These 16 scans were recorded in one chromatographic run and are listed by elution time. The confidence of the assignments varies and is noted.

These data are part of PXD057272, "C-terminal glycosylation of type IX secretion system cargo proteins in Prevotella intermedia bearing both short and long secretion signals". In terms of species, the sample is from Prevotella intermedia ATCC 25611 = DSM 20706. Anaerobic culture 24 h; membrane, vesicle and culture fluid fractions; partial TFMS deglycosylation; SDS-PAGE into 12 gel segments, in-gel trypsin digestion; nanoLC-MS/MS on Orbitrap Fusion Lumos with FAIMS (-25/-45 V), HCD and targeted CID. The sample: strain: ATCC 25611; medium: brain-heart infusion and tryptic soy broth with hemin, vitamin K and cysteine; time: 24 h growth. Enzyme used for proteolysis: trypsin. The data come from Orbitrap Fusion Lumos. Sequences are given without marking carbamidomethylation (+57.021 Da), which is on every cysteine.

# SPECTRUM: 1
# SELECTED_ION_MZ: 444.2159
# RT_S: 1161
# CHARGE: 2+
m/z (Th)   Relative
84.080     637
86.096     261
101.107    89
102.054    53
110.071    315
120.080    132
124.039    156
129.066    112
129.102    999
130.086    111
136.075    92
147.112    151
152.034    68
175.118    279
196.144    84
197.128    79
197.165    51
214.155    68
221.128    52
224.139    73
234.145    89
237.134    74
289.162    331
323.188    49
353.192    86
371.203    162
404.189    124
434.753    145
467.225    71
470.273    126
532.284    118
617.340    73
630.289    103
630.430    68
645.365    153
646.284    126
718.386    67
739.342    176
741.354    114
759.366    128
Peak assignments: none made
Peptide: unassigned

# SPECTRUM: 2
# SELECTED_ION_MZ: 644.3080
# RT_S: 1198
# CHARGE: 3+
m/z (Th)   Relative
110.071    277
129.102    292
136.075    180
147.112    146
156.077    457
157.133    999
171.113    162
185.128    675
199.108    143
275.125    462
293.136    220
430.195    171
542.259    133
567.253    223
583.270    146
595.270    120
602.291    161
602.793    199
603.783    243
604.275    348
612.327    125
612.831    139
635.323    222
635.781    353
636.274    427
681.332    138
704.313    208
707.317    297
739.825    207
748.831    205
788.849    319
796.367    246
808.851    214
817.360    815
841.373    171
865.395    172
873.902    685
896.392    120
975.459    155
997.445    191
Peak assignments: none made
Peptide: no confident match

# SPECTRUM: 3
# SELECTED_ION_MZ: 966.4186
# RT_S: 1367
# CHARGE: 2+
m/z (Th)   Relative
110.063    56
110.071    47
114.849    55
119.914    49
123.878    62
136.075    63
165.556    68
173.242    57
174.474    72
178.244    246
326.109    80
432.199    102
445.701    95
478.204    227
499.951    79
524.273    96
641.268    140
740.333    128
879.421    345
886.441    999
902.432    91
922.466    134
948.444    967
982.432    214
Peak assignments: none made
Peptide: unknown

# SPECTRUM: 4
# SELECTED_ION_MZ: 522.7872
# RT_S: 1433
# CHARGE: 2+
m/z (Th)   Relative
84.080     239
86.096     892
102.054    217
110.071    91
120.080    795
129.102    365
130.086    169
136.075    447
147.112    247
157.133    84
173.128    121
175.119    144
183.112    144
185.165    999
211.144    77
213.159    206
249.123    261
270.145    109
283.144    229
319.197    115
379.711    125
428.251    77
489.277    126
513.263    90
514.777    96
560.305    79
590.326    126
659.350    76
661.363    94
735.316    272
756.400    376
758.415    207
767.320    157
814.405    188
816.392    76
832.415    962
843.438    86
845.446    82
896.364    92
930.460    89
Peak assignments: none made
Peptide: not identified
A peptide near this m/z would explain some peaks: LSSPATLNSR (2+), giving 175.12 -> y1 | 489.28 -> y4 | 590.33 -> y5 | 661.36 -> y6 | 758.42 -> y7 | 845.45 -> y8

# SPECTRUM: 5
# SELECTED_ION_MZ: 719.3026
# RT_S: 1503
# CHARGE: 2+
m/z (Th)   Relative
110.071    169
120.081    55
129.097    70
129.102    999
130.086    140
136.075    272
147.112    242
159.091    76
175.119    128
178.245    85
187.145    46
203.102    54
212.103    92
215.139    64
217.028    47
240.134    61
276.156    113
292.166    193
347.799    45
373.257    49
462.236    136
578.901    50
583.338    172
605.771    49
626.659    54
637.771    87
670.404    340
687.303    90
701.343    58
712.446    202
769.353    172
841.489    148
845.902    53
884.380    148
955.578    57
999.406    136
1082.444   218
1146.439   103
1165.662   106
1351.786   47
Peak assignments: none made
Peptide: none found

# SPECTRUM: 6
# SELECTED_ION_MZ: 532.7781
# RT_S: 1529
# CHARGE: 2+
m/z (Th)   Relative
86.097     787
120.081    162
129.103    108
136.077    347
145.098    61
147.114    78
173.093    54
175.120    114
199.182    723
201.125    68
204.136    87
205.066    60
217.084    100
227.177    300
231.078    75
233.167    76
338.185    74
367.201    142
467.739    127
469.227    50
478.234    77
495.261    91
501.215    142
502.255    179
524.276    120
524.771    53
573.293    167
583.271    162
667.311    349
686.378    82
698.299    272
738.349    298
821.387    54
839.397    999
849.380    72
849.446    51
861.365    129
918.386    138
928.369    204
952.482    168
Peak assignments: none made
Peptide: not identified

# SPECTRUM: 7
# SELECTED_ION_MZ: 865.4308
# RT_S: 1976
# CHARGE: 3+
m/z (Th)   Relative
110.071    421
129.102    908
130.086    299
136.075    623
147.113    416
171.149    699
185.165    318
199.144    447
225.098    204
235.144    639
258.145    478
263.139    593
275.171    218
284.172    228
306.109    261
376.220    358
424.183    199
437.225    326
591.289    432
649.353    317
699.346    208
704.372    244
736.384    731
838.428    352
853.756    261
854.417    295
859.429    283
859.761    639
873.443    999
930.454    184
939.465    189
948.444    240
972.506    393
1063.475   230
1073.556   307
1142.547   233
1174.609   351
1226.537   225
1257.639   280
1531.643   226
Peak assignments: none made
Peptide: unassigned

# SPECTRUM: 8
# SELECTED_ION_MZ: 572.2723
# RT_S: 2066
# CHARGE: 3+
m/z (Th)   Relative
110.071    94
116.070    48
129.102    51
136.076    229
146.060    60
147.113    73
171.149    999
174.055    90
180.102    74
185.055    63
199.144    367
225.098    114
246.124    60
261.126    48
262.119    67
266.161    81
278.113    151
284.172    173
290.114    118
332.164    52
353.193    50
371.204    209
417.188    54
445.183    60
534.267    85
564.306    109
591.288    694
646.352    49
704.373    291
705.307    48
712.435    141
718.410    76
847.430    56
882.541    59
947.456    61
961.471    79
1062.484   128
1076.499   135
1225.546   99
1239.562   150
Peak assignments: none made
Peptide: no peptide assigned

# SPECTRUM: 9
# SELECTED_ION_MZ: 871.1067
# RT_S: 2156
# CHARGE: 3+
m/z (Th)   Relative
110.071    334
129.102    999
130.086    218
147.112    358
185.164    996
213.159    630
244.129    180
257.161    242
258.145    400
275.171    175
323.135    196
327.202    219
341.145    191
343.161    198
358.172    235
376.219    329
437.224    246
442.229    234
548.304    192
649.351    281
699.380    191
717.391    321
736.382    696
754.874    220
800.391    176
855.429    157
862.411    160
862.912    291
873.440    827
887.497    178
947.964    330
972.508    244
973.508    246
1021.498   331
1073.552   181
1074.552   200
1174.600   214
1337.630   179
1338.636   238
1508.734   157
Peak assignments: 147.11 -> y1 +K | 1508.73 -> y13 | 754.87 -> y13++ | 855.43 -> y15++ +SN | 1174.60 -> b12 | 129.10 -> y1-H2O | 130.09 -> y1-NH3 | 717.39 -> y6-H2O
Peptide: SLTDVVVTSSNACQVVESFPKDTK, 0.30; KPTPADATVDYVAFLMQTEKQEK selected as M+1, 0.20

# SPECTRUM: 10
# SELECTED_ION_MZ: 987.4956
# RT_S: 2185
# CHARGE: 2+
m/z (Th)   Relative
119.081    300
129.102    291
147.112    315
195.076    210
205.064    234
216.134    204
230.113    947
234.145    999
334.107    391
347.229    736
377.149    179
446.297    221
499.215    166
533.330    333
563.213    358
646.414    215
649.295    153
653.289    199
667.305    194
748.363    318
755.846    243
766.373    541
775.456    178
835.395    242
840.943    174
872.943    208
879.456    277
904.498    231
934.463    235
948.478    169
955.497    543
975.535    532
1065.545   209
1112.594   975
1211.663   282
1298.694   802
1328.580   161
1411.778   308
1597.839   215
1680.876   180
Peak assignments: none made
Peptide: unknown

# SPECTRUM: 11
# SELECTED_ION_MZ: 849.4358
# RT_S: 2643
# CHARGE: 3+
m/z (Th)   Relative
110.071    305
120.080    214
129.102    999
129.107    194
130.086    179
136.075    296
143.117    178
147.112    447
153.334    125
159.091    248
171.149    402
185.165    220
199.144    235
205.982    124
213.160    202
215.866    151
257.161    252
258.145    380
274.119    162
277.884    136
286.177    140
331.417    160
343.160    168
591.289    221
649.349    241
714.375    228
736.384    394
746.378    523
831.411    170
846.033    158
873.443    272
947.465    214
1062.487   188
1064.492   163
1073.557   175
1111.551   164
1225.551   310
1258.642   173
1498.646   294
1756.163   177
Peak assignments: none made
Peptide: none found

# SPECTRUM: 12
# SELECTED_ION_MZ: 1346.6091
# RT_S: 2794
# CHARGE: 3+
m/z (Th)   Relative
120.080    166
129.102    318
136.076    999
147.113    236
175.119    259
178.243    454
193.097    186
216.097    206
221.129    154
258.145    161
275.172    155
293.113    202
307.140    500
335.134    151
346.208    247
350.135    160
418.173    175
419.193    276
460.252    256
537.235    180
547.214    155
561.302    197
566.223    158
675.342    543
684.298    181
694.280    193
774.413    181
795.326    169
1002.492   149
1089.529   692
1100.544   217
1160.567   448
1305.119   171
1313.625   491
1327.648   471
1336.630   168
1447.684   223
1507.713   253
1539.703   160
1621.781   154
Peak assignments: none made
Peptide: no confident match
A peptide near this m/z would explain some peaks: GGGYETFTFGDGLM[Oxidation]LSHYAYDKYTWASNNVNTNAQK (3+), giving 147.11 -> y1 | 275.17 -> y2 | 335.13 -> b4 | 346.21 -> y3 | 460.25 -> y4 | 561.30 -> y5 | 675.34 -> y6 | 774.41 -> y7 | 1002.49 -> y9 | 1089.53 -> y10 | 1160.57 -> y11 | 1447.68 -> y13

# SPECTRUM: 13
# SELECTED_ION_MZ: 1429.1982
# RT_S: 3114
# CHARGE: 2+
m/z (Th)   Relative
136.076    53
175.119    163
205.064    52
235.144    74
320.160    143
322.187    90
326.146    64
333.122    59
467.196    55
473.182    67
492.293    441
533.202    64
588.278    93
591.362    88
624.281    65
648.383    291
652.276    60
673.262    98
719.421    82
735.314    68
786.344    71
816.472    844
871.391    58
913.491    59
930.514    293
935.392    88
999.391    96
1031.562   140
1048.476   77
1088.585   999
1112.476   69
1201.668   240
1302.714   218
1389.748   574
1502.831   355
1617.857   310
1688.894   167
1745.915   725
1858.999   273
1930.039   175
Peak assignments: none made
Peptide: not identified

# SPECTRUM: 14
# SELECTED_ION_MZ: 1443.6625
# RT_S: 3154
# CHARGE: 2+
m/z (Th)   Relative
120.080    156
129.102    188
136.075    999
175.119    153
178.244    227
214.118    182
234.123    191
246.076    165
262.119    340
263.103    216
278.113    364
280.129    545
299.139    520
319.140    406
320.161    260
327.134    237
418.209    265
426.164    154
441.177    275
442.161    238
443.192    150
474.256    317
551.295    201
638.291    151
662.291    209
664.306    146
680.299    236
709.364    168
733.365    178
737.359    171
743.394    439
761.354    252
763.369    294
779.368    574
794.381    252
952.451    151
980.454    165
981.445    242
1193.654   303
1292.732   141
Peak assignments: none made
Peptide: unknown

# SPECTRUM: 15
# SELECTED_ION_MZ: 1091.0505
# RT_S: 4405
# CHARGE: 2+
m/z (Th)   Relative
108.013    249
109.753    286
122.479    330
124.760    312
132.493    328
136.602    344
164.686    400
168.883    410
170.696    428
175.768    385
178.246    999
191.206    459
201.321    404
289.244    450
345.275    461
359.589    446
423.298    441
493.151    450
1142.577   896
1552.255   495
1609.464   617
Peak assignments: none made
Peptide: unassigned

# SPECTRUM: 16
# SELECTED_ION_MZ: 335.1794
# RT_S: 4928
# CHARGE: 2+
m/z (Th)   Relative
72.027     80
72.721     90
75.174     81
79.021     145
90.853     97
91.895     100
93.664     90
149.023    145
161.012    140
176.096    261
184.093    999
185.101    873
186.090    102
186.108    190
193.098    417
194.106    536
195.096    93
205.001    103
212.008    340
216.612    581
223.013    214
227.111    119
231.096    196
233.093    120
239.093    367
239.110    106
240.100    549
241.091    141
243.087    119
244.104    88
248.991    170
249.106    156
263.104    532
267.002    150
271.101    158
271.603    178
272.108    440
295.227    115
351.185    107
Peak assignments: none made
Peptide: unassigned